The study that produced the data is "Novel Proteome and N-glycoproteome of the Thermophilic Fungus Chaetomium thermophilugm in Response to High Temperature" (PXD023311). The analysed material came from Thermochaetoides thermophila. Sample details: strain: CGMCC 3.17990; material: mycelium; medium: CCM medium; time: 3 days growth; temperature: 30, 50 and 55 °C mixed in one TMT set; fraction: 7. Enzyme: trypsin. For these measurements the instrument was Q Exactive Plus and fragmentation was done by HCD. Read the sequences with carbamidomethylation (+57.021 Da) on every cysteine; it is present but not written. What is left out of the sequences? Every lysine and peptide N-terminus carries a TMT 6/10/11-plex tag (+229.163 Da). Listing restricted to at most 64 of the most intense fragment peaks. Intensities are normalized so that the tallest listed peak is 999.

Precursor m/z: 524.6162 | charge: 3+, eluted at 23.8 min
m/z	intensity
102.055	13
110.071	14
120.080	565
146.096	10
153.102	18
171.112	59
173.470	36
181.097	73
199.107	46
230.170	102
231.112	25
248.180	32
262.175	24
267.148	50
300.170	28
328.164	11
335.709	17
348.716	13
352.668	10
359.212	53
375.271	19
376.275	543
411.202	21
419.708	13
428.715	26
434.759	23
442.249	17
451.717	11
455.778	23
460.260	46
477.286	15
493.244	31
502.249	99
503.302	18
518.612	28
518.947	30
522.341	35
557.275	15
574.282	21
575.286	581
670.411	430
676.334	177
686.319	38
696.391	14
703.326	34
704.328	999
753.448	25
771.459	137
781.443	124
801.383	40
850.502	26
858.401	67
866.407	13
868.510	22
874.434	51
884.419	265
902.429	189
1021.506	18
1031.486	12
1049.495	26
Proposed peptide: ETDEPTFFK (99%)
Modified residues: only the fixed ones | Monoisotopic mass: 1570.8285 Da | Mass error: -1.1 ppm | Bonds covered: 8 of 8 | Neutral mass: 1570.827 Da | Residues whose order the peaks leave open: none
Peaks accounted for: 376.275: y1, 262.175: y2²⁺, 670.411: y3, 335.709: y3²⁺, 771.459: y4, 868.510: y5, 434.759: y5²⁺, 359.212: b1, 460.260: b2, 575.286: b3, 704.328: b4, 801.383: b5, 902.429: b6, 1049.495: b7, 753.448: y4-H2O, 850.502: y5-H2O, 442.249: b2-H2O, 557.275: b3-H2O, 686.319: b4-H2O, 884.419: b6-H2O, 1031.486: b7-H2O, 676.334: a4, 874.434: a6, 1021.506: a7, 518.612: precursor-H2O³⁺, 171.112: int. PT-CO, 181.097: int. PT-H2O, 199.107: int. PT, 493.244: int. PTFF, 102.055: imm E, 120.080: imm F, 230.170: tag ion, 518.947: precursor-H2O³⁺ 13C